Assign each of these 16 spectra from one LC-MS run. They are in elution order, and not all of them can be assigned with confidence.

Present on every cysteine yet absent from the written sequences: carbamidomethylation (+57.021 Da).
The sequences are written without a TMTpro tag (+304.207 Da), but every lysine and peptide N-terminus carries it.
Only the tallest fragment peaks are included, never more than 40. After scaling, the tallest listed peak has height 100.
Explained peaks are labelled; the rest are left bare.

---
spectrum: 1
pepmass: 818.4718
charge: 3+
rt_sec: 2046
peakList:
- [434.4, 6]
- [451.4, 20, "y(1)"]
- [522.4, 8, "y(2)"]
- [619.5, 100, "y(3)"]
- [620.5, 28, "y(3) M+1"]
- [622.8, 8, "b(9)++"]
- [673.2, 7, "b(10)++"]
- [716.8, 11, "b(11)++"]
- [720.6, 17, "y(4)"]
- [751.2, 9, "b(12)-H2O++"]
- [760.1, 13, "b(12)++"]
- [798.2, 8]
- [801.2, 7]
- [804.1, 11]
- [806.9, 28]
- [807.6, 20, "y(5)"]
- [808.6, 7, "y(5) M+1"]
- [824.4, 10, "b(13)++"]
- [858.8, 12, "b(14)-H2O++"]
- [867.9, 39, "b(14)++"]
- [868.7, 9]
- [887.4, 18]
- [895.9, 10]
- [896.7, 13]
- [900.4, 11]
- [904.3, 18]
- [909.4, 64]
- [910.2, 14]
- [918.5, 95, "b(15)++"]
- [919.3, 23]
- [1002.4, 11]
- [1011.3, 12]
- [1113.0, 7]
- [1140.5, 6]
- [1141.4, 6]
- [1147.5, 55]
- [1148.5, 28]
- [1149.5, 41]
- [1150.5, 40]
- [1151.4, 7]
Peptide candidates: {"ESRPGLVTVTSSQSTPAK": "99%"}
Formula: C93[13C]14H183N25[15N]4O35
Precursor mass error: +6.2 ppm
Protein's organism: Homo sapiens

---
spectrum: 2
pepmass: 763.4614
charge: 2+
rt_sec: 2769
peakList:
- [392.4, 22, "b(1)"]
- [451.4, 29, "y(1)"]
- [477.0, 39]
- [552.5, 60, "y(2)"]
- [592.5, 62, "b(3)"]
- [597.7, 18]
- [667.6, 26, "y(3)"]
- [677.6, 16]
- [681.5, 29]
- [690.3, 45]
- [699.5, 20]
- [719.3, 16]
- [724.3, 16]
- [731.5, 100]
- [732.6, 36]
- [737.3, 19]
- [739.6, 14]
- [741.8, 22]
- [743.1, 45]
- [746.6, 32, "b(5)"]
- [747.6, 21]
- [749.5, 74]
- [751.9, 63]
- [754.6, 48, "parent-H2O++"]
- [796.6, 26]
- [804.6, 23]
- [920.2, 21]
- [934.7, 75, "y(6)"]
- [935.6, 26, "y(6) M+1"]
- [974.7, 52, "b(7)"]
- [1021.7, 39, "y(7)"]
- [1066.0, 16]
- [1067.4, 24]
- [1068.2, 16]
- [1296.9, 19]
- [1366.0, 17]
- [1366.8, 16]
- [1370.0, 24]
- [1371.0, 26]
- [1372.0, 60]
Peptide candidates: {"SLSPGLDTK": "98%"}
Formula: C55[13C]14H118N12[15N]4O21
Precursor mass error: +4.8 ppm
Protein's organism: Homo sapiens

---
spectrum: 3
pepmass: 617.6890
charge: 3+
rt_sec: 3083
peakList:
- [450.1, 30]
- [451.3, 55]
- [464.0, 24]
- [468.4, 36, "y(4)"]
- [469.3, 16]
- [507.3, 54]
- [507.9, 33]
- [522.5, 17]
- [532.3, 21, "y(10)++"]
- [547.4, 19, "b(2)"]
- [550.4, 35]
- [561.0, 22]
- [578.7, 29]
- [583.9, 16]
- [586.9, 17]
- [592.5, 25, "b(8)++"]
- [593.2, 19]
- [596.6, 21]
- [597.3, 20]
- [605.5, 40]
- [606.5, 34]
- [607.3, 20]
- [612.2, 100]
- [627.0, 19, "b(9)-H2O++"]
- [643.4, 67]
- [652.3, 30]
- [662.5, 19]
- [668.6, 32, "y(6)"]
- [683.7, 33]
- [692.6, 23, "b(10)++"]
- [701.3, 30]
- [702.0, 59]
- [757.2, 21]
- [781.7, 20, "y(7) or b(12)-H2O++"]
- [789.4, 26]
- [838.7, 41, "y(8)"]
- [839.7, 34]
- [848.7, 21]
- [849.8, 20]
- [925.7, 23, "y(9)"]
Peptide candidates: {"ELQNHSGLSIPVPR": "99%"}
Formula: C75[13C]7H136N22[15N]2O24
Precursor mass error: +6.3 ppm
Protein's organism: Homo sapiens

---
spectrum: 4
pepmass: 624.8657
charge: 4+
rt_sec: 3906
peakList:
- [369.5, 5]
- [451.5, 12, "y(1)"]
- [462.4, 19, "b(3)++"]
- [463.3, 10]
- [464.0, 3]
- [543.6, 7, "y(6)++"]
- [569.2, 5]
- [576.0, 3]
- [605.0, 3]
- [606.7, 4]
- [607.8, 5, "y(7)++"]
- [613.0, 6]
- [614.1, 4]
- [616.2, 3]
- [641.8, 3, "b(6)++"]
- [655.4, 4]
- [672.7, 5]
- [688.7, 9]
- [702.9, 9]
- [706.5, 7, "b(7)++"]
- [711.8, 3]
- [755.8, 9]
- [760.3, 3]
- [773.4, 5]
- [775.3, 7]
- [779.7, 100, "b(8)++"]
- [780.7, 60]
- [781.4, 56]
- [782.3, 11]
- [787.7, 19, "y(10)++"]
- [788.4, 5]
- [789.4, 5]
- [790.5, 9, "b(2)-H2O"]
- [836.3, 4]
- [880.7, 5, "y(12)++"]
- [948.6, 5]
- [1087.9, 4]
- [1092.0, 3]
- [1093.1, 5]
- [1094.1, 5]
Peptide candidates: {"KADTEEEFLAFRK": "99%"}
Formula: C95[13C]21H185N21[15N]6O32
Precursor mass error: +5.3 ppm
Protein's organism: Homo sapiens

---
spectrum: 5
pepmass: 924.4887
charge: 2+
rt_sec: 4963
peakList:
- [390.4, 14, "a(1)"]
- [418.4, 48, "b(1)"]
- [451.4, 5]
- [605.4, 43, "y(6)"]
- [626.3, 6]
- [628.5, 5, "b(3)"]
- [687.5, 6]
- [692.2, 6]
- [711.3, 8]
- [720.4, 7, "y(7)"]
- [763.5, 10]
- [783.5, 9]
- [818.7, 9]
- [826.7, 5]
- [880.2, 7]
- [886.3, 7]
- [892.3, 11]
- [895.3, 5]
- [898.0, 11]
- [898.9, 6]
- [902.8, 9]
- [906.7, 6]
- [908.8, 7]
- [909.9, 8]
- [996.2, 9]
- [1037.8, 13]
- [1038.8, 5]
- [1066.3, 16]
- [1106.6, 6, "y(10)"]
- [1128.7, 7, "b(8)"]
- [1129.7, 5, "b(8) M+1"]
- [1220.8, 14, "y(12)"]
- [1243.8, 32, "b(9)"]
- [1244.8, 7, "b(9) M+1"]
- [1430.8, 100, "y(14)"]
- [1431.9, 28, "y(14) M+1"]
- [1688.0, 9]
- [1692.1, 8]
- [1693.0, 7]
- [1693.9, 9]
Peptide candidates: {"LPLGGWAEDGQSASR": "90%"}
Formula: C74[13C]7H127N21[15N]2O26
Precursor mass error: +7.0 ppm
Protein's organism: Homo sapiens

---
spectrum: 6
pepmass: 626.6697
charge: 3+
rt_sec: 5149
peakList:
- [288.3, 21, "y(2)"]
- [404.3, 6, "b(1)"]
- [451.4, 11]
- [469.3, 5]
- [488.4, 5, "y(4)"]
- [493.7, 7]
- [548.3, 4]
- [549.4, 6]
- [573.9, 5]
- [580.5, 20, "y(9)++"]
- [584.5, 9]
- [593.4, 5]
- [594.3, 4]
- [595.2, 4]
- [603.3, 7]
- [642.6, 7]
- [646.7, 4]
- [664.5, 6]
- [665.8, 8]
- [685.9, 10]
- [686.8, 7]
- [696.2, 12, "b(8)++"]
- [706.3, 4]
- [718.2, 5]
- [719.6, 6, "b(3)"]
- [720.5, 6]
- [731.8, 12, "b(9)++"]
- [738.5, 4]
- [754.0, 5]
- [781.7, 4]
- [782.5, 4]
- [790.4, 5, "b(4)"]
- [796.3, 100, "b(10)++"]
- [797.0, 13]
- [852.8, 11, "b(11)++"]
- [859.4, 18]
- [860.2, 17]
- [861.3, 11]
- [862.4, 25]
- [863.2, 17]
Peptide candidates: {"VWEAWREEAELR": "98%"}
Formula: C79[13C]7H129N21[15N]2O24
Precursor mass error: +6.2 ppm
Protein's organism: Homo sapiens

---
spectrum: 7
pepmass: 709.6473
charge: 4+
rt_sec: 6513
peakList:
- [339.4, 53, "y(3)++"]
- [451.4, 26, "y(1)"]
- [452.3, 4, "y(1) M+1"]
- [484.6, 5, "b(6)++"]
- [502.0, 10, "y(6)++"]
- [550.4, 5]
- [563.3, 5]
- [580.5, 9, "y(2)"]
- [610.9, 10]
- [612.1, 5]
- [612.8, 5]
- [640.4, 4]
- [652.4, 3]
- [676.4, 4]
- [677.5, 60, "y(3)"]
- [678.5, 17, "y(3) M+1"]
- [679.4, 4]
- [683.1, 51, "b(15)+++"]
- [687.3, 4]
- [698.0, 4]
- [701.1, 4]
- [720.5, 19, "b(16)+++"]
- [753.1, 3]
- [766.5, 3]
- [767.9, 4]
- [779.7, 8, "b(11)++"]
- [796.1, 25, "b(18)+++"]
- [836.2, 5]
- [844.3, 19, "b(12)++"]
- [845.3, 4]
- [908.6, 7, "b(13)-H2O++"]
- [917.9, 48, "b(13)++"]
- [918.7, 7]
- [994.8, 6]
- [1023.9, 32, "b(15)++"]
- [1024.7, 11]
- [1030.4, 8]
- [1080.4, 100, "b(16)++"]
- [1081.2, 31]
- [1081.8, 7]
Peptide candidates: {"LHAIIDPNHEIEFPDIPEK": "90%"}
Formula: C118[13C]14H205N27[15N]4O37
Precursor mass error: +4.8 ppm
Protein's organism: Homo sapiens

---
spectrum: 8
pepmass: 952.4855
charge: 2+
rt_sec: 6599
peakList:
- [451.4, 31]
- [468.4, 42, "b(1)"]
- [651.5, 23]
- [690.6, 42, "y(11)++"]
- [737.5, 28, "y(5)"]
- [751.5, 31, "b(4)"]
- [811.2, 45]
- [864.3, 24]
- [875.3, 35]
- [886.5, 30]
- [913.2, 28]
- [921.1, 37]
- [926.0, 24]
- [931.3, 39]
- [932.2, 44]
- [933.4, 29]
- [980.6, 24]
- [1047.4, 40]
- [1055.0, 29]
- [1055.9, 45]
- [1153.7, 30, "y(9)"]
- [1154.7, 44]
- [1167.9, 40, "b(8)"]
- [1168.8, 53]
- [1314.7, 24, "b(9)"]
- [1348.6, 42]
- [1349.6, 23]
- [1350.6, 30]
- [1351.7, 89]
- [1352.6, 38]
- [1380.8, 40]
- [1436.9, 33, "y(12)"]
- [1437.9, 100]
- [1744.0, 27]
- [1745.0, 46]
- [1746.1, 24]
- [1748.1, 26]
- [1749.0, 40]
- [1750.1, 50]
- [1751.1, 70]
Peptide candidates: {"YGPESLSEFTQWR": "90%"}
Formula: C81[13C]7H127N19[15N]2O26
Precursor mass error: +6.7 ppm
Protein's organism: Homo sapiens

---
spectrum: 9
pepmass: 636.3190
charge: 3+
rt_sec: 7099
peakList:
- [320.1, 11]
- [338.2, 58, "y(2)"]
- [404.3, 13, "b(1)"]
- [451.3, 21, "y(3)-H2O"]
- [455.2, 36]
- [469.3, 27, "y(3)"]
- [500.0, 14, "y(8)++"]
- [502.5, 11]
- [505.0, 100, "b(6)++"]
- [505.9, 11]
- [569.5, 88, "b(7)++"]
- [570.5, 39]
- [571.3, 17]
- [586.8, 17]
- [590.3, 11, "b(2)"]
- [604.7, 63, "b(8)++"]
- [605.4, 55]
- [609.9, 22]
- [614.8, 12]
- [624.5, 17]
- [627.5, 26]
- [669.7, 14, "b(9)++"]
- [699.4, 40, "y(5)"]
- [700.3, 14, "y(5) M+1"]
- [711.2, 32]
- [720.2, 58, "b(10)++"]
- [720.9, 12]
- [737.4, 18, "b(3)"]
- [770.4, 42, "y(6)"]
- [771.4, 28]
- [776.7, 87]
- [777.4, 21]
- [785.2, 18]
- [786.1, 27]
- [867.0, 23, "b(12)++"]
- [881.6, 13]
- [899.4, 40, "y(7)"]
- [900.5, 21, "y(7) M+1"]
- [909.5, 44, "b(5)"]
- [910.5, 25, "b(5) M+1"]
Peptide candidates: {"VWFGDVEAETMYR": "99%"}
Formula: C81[13C]7H128N18[15N]2O25S
Precursor mass error: +5.0 ppm

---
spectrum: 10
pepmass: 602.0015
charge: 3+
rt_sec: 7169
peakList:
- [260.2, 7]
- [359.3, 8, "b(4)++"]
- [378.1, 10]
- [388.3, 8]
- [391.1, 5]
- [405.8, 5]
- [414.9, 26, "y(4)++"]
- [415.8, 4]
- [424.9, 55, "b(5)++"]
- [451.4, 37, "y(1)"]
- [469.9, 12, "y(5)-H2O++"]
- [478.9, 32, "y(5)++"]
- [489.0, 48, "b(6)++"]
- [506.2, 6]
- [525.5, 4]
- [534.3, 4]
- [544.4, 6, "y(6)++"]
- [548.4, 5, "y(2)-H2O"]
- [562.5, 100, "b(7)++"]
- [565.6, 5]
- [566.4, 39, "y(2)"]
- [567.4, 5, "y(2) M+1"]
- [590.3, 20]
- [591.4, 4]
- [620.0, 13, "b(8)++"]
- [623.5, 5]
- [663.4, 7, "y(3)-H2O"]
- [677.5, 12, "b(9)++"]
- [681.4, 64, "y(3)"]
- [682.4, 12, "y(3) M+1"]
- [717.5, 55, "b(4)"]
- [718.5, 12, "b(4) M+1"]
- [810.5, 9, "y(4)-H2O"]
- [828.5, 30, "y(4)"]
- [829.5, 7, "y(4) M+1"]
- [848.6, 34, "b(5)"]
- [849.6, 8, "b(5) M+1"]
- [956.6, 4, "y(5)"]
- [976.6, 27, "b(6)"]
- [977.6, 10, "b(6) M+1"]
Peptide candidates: {"IADLMQFDDK": "99%"}
Formula: C68[13C]14H132N14[15N]4O24S
Precursor mass error: +5.2 ppm
Protein's organism: Homo sapiens

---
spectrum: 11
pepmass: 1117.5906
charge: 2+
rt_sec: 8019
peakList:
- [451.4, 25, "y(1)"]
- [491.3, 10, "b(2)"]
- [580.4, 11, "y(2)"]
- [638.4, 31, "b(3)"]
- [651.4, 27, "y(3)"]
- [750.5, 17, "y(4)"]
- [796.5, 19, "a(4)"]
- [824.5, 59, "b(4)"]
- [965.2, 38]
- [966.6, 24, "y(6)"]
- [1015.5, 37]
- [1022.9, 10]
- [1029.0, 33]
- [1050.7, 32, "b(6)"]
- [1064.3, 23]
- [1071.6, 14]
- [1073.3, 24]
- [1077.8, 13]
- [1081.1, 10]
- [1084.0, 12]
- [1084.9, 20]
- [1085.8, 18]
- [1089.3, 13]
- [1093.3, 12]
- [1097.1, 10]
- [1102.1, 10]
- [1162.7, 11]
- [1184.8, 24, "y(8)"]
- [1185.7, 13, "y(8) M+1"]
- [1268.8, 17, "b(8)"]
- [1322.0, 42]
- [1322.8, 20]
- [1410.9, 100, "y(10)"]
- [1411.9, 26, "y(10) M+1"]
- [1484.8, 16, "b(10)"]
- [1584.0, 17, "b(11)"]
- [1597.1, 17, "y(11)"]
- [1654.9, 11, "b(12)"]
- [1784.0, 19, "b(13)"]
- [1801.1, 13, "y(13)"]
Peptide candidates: {"EGFWPEAFSEVAEK": "99%"}
Formula: C92[13C]14H154N18[15N]4O30
Precursor mass error: +5.1 ppm
Protein's organism: Homo sapiens

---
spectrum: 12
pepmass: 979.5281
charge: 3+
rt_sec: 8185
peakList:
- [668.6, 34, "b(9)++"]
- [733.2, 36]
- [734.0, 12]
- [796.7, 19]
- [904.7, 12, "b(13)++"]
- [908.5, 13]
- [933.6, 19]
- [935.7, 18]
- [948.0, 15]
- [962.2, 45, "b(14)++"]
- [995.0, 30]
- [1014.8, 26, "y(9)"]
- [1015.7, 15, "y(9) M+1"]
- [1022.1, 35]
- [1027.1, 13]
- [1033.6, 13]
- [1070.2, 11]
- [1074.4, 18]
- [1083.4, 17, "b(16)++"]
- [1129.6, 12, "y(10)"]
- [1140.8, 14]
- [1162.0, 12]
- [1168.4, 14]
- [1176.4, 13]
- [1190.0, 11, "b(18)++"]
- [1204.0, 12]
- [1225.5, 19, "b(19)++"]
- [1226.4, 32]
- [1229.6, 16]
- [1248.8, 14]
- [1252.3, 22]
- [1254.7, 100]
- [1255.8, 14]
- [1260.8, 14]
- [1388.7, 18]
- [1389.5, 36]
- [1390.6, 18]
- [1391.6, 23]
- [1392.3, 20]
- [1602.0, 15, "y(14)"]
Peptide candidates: {"ISSFRPVEDITEEDLENVAITVR": "90%"}
Formula: C122[13C]7H211N31[15N]2O44
Precursor mass error: +5.5 ppm
Protein's organism: Homo sapiens

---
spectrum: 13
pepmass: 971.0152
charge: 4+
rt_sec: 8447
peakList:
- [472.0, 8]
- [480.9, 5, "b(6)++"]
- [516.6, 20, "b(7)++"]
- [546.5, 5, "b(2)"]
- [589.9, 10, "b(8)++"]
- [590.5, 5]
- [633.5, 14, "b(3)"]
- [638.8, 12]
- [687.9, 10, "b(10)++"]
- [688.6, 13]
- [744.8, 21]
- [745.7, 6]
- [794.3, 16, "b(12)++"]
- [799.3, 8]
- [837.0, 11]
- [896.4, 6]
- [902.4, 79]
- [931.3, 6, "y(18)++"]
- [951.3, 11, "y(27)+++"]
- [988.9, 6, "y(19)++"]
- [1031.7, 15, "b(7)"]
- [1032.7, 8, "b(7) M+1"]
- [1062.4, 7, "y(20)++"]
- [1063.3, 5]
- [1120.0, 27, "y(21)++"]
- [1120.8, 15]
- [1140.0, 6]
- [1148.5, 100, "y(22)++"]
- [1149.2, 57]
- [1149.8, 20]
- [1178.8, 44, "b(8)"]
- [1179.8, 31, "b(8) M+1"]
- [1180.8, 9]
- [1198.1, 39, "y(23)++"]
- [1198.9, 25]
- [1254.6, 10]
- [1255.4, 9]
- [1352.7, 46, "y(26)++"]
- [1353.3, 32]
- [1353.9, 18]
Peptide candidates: {"QLSPTEAFPVLVGDM(ox)DNSGSLNAQVIHQLGPGLR": "90%"}
Formula: C163[13C]7H275N45[15N]2O54S
Precursor mass error: +5.2 ppm
Protein's organism: Homo sapiens

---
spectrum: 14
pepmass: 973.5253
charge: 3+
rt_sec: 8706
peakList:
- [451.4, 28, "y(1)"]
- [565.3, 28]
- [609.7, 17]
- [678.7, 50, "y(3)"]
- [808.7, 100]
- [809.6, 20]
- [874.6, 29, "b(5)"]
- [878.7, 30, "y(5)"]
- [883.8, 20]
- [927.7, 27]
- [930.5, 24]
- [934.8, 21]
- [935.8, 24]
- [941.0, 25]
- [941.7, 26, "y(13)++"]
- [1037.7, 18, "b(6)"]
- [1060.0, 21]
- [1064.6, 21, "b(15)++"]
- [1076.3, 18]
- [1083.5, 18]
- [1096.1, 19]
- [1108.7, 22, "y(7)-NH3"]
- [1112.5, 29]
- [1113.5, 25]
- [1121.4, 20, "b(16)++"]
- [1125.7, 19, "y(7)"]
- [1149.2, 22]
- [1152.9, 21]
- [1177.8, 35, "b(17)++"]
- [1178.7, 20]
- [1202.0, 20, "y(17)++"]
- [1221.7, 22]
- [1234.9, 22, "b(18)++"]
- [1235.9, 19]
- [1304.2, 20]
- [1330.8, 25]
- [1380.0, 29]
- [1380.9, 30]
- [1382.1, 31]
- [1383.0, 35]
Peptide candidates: {"LVVEEYYEVLDHCSSILNK": "99%"}
Formula: C119[13C]14H210N26[15N]4O40S
Precursor mass error: +5.1 ppm
Protein's organism: Homo sapiens

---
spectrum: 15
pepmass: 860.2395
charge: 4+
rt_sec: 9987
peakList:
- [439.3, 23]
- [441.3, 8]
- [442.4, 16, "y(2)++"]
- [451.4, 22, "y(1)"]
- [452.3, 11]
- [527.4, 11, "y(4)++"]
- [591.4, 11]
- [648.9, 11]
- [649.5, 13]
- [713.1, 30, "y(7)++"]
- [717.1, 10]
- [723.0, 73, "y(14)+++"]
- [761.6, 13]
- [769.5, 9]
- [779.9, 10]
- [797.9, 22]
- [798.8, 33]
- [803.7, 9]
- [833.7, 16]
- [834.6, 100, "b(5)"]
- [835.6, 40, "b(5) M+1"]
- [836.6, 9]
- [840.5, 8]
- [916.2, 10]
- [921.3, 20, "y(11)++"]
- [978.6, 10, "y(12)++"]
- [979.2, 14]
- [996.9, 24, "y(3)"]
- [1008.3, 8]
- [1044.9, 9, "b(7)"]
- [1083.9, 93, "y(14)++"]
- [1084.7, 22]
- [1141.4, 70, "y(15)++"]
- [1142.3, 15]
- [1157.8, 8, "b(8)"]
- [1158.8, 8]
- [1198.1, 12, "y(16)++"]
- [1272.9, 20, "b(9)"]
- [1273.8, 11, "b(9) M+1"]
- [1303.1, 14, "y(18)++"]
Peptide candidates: {"FPDGIPLLDPIDDMGIQDQGLKK": "99%"}
Formula: C137[13C]21H256N30[15N]6O45S
Precursor mass error: +5.6 ppm
Protein's organism: Homo sapiens

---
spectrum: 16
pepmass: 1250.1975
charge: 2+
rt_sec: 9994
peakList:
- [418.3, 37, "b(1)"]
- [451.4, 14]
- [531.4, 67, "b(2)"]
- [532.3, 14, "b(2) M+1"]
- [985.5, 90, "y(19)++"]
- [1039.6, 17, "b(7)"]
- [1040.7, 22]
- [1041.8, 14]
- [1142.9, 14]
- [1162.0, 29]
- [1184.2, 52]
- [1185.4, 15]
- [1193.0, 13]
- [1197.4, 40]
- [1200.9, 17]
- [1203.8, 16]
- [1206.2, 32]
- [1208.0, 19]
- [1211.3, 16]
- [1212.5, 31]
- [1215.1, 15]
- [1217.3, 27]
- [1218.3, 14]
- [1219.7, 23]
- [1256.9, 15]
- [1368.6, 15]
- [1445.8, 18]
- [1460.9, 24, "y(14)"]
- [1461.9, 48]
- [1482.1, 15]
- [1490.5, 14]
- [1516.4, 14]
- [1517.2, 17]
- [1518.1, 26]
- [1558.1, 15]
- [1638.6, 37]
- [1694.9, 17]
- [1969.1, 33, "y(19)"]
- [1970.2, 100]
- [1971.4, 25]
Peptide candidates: {"LLPPAQDGFEVLGAAELEAVR": "60%", "something else": "40%"}

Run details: The sample was sourced from Homo sapiens. Sample conditions: strain: Ramos; material: cells. Digestion was done with trypsin. Which fragmentation method? CID. The fragment scans are low resolution (about ±0.5 m/z).